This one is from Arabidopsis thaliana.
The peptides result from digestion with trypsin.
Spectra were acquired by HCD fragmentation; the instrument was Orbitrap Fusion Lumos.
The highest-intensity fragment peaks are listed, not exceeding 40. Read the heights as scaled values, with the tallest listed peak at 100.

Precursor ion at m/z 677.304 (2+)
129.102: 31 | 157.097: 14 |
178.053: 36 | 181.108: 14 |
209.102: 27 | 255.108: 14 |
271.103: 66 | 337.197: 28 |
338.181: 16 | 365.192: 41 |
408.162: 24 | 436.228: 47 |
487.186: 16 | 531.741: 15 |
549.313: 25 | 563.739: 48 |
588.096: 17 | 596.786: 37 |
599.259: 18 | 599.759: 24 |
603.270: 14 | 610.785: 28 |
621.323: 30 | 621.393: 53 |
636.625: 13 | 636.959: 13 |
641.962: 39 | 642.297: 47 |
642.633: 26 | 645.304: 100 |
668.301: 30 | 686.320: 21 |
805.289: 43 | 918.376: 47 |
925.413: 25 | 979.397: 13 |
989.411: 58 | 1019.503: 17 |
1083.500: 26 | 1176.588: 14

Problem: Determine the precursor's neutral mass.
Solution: 1352.593 Da, the result of (m/z minus 1.00728) times 2.

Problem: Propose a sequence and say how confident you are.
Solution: GVAHALSYM(ox)HHD
Confidence: secure, 99%

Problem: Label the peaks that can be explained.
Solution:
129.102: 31 a(2) | 157.097: 14 b(2) |
178.053: 36 unassigned | 181.108: 14 int. AH-CO |
209.102: 27 int. AH | 255.108: 14 unassigned |
271.103: 66 y(2) | 337.197: 28 a(4) |
338.181: 16 unassigned | 365.192: 41 b(4) |
408.162: 24 y(3) | 436.228: 47 b(5) |
487.186: 16 unassigned | 531.741: 15 y(9)-CH4SO^2 |
549.313: 25 b(6) | 563.739: 48 y(9)^2 |
588.096: 17 unassigned | 596.786: 37 unassigned |
599.259: 18 y(10)^2 | 599.759: 24 y(10)^2+i |
603.270: 14 unassigned | 610.785: 28 b(11)^2 |
621.323: 30 unassigned | 621.393: 53 unassigned |
636.625: 13 unassigned | 636.959: 13 unassigned |
641.962: 39 unassigned | 642.297: 47 unassigned |
642.633: 26 unassigned | 645.304: 100 parent-CH4SO^2 |
668.301: 30 parent-H2O^2 | 686.320: 21 unassigned |
805.289: 43 y(6) | 918.376: 47 y(7) |
925.413: 25 y(8)-CH4SO | 979.397: 13 unassigned |
989.411: 58 y(8) | 1019.503: 17 b(10)-CH4SO |
1083.500: 26 b(10) | 1176.588: 14 unassigned

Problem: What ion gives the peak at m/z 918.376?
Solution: The ion y(7) gives the peak at m/z 918.376; it corresponds to the last 7 residues (LSYMHHD), charge 1+.

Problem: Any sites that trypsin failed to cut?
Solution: Missed sites: 0.